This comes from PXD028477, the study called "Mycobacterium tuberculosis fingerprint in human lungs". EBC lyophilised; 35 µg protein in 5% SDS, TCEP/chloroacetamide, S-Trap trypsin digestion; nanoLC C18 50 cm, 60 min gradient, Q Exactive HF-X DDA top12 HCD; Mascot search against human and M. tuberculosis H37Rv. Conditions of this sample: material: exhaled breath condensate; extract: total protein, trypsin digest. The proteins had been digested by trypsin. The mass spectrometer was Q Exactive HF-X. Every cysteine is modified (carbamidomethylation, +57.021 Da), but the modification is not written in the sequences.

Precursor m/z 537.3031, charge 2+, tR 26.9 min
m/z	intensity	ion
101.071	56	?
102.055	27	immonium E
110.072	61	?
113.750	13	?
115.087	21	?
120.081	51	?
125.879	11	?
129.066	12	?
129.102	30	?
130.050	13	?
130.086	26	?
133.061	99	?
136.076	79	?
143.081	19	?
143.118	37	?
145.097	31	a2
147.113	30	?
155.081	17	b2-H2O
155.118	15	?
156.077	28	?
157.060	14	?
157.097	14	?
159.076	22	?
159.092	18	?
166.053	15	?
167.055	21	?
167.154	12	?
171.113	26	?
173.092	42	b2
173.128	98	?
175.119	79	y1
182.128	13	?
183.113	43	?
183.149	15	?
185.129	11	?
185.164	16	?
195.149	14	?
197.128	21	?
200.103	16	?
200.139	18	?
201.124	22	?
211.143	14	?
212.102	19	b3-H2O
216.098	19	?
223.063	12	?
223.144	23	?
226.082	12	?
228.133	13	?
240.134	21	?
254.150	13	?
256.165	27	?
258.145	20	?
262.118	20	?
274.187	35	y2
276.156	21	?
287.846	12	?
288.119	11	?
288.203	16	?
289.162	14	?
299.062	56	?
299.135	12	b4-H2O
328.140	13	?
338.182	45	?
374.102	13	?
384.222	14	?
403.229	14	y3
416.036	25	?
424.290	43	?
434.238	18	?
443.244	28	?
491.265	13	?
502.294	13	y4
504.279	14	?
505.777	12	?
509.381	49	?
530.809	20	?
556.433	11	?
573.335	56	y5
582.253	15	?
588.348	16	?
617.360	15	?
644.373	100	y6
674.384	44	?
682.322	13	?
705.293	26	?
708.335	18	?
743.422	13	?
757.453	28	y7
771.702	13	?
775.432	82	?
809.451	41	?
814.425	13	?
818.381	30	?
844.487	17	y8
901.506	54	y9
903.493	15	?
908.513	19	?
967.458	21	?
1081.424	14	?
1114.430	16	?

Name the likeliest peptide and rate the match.
ATGSIAAVEVR
Chance of being right: 99%